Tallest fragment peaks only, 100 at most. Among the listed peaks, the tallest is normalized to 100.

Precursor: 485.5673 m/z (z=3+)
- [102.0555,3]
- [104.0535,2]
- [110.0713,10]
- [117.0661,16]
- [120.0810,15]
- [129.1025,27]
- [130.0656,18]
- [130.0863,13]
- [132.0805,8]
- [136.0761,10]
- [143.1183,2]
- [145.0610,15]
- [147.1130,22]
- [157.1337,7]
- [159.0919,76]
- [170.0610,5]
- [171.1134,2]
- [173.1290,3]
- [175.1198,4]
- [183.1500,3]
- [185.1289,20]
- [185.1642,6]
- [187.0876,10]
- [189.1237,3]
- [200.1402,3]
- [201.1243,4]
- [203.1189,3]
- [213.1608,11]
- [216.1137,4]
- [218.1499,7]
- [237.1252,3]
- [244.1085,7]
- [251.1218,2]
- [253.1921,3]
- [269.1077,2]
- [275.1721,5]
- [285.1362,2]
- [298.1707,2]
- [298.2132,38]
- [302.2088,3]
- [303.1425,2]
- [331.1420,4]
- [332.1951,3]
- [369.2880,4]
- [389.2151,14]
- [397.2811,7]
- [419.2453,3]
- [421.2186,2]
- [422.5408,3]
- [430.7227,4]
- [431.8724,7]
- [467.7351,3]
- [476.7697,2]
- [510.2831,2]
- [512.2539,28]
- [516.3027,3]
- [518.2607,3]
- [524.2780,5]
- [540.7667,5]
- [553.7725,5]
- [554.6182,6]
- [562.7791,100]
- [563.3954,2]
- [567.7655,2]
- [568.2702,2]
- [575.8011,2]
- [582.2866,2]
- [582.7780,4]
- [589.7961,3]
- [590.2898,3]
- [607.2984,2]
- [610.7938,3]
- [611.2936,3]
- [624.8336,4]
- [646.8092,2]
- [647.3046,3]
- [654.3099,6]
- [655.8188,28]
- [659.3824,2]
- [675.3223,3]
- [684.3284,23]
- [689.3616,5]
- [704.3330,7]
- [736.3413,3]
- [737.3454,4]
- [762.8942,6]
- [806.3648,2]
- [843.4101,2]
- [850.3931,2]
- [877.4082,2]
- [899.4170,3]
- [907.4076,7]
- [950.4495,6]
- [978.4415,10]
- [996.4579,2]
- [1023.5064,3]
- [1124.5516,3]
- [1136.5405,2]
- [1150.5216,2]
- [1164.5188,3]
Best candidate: SGWTYRWEGGGAK
Probability correct: 99%
Formula: C66H91N19O19
Monoisotopic mass: 1453.6739 Da
Mass error: +4.3 ppm
Protein: Type-2 serine--tRNA ligase (serS, O30520)
Taxon: Methanococcus maripaludis
Observed mass: 1453.680 Da
Fragment assignments:
- imm. E, 102.0555
- a2, 117.0661
- y1-H2O, 129.1025
- y1-NH3, 130.0863
- imm. Y, 136.0761
- b2, 145.0610
- y1, 147.1130
- imm. W, 159.0919
- y2-H2O, 200.1402
- y2-NH3, 201.1243
- int GW-CO, 216.1137
- y2, 218.1499
- int GW, 244.1085
- y6-NH3^2, 251.1218
- y3, 275.1721
- a3, 303.1425
- b3, 331.1420
- y4, 332.1951
- y5, 389.2151
- int TYR, 421.2186
- y8^2, 430.7227
- y9^2, 512.2539
- y6, 518.2607
- y10-H2O^2, 553.7725
- y10^2, 562.7791
- int WTYR, 607.2984
- y11-H2O^2, 646.8092
- y11-NH3^2, 647.3046
- y11^2, 655.8188
- y12-H2O^2, 675.3223
- y12^2, 684.3284
- y7, 704.3330
- y8-NH3, 843.4101
- y9, 1023.5064
- y10, 1124.5516

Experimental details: The study covers Nitratidesulfovibrio vulgaris str. Hildenborough and Methanococcus maripaludis S2. Enzyme: trypsin. MS2 spectra: HCD, acquired on Orbitrap Exploris 480.